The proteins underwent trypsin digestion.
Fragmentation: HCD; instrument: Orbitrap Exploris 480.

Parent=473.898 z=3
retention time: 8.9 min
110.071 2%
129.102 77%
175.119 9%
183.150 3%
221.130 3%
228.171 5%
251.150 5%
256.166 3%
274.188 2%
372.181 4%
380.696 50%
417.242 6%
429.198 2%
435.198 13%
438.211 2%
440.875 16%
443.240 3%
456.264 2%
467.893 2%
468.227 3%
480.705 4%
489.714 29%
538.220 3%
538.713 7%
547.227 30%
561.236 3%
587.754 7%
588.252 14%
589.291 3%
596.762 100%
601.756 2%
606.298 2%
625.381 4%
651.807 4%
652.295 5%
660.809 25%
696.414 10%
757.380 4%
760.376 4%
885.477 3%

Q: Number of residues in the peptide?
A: 11 residues long.

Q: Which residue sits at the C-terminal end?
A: It is arginine (R).

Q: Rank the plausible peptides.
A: VKVDCDHYRER
Confidence: firm, 99%

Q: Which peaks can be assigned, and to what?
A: 596.762 [y9²⁺]; 380.696 [y5²⁺]; 547.227 [y8²⁺]; 489.714 [y7²⁺]; 660.809 [y10²⁺]; 440.875 [y10³⁺]; 588.252 [y9-NH3²⁺]; 175.119 [y1]; 538.713 [y8-NH3²⁺]; 587.754 [y9-H2O²⁺]; 652.295 [y10-NH3²⁺]; 228.171 [b2]; 372.181 [y5-NH3²⁺]; 480.705 [y7-H2O²⁺]; 651.807 [y10-H2O²⁺]; 468.227 [precursor-NH3³⁺]; 443.240 [y3-NH3]; 538.220 [y8-H2O²⁺]; 467.893 [precursor-H2O³⁺]; 606.298 [y4-NH3]; 110.071 [imm. H]; 438.211 [y6²⁺]